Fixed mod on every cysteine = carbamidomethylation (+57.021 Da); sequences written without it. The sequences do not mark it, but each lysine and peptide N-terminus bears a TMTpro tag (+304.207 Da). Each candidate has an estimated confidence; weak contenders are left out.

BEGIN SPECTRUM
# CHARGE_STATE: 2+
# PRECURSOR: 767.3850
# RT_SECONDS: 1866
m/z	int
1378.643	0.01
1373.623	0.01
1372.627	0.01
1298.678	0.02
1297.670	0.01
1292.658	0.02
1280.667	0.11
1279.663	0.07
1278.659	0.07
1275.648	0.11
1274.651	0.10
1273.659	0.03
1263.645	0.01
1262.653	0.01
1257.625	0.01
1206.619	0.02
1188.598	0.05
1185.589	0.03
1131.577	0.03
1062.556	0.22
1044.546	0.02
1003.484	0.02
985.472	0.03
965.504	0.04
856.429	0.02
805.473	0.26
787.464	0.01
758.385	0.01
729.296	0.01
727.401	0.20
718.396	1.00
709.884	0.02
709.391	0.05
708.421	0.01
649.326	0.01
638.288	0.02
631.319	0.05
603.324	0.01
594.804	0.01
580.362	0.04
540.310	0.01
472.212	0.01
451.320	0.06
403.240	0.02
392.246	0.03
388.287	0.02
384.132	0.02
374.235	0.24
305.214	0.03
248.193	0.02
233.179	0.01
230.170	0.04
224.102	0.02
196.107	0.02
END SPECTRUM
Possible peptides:
#1 S[Phospho]PCPQEK (firm, 99%)
Monoisotopic mass: 1532.7555 Da | Error: -0.1 ppm | Cleavages seen: 6 of 6 | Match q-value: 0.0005 | From protein: Serine/arginine repetitive matrix protein 2 (SRRM2, Q9UQ35) | Location: 1014-1020 | Order not shown by the fragments: none
Matched peaks: 305.214 [intact tag], 403.240 [y4^2+], 451.320 [y1], 472.212 [b1], 580.362 [y2], 631.319 [b3-H3PO4], 708.421 [y3], 718.396 [precursor-H3PO4^2+], 729.296 [b3], 758.385 [precursor-H2O^2+], 787.464 [y4-H2O], 805.473 [y4], 856.429 [b5-H3PO4], 965.504 [y5], 985.472 [b6-H3PO4], 1044.546 [y6-H2O], 1062.556 [y6]

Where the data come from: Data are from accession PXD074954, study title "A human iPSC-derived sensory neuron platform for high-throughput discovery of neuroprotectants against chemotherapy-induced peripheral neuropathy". The specimen is from Homo sapiens. Sample conditions: run type: fraction series; extract: Fe-NTA phosphopeptide enrichment; fraction: 23. Protein cleavage by trypsin. Spectra from Orbitrap Ascend, fragmentation method HCD.